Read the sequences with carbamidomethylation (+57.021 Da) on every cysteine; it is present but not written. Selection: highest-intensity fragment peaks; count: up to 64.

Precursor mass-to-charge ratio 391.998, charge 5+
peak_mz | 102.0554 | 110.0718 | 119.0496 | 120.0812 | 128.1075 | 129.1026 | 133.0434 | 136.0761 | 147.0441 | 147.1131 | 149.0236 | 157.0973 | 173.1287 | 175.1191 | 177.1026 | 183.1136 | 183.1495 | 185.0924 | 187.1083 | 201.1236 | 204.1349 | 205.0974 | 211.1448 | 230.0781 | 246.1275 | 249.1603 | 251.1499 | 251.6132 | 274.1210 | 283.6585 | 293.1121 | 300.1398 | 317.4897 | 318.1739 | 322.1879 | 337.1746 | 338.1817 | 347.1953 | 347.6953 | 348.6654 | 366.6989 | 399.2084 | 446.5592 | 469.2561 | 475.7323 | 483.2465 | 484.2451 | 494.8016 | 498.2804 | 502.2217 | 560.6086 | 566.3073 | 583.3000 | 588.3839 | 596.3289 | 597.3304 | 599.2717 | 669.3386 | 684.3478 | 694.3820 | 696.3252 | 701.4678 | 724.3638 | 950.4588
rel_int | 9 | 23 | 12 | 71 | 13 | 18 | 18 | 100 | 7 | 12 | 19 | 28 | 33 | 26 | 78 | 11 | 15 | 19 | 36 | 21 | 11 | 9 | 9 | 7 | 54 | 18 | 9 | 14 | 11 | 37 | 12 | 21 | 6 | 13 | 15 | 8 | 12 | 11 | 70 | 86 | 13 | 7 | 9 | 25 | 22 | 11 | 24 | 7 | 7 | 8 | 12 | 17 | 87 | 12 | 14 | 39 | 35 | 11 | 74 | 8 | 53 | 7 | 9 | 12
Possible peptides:
  YLDNIHLHPEEEKYR, probability 0.99
Chemical formula: C88H130N24O27 | Calculated mass: 1954.9537 Da | Explained intensity: 18% | Protein: UBX domain-containing protein 6 (UBXN6, Q9BZV1) | Location: 181-195 | Order not fixed by the main ion series: Y1-L2, D3-I5, H6-H8, P9-E10, E11-K13
Peak assignments:
- y1, 175.1191
- y2, 338.1817
- y5, 724.3638
- y7, 950.4588
- y7++, 475.7323
- y7+++, 317.4897
- y10++, 669.3386
- y10+++, 446.5592
- y13+++, 560.6086
- a2, 249.1603
- E immonium, 102.0554
- H immonium, 110.0718
- Y immonium, 136.0761

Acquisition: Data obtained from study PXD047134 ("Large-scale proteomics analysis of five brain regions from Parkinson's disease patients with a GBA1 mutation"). Organism: Homo sapiens. Sample details: material: brain tissue; clinical group: idiopathic Parkinson's disease. Protein cleavage by trypsin. Recorded with HCD fragmentation (instrument: Q Exactive HF).